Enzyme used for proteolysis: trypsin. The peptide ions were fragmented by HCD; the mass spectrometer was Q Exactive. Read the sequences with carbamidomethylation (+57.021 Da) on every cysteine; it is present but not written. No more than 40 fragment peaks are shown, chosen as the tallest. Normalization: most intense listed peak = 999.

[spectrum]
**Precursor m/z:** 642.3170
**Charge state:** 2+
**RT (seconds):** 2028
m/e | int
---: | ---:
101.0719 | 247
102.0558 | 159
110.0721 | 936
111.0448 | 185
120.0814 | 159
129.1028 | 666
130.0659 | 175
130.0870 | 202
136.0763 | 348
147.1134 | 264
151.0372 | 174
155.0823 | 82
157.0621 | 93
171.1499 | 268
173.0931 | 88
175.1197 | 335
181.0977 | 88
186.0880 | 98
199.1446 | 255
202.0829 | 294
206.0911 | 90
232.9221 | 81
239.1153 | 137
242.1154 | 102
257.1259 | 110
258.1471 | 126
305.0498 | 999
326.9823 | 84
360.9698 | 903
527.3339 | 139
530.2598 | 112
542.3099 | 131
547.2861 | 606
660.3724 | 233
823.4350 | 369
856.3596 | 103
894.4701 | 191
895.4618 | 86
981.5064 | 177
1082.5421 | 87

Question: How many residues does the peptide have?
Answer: A total of 12 residues.

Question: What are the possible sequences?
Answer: SNTSAYLPSSTR (confident)

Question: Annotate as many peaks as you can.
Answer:
* 175.1197 = y1 +R
* 547.2861 = y5
* 660.3724 = y6 +L
* 823.4350 = y7 +Y
* 894.4701 = y8 +A
* 981.5064 = y9 +S
* 1082.5421 = y10 +T
* 202.0829 = b2 +SN
* 530.2598 = y5-NH3
* 136.0763 = imm Y